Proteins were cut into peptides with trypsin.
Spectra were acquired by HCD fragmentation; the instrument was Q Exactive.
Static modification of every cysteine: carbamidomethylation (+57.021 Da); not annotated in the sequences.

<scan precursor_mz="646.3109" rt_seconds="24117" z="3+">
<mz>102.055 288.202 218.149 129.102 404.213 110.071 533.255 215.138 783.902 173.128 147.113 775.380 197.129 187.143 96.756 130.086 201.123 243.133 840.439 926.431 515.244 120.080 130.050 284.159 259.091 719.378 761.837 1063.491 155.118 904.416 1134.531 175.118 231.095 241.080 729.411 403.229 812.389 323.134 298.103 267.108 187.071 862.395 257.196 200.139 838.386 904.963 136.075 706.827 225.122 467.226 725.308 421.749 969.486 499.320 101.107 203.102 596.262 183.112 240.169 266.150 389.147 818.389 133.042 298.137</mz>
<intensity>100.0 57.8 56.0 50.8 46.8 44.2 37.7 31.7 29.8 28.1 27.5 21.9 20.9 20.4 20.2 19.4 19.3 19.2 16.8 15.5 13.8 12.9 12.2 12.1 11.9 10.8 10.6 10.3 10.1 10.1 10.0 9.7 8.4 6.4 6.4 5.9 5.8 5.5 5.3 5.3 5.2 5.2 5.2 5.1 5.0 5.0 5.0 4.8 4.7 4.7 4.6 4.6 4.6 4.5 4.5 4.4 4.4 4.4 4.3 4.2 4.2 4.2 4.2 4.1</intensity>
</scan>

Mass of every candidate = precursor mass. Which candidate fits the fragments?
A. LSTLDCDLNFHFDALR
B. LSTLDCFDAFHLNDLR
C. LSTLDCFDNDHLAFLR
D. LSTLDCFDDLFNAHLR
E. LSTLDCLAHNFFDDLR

E - LSTLDCLAHNFFDDLR.

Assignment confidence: very high
Ion assignments: 288.202 is y(2), 110.071 is immonium H, 173.128 is a(2), 201.123 is b(2), 926.431 is y(7), 120.080 is immonium F, 284.159 is b(3)-H2O, 761.837 is y(12)^2+, 1063.491 is y(8), 1134.531 is y(9), 175.118 is y(1), 403.229 is y(3), 812.389 is y(6), 183.112 is b(2)-H2O, 389.147 is internal-LDC, 818.389 is y(13)^2+, 133.042 is immonium C(cam)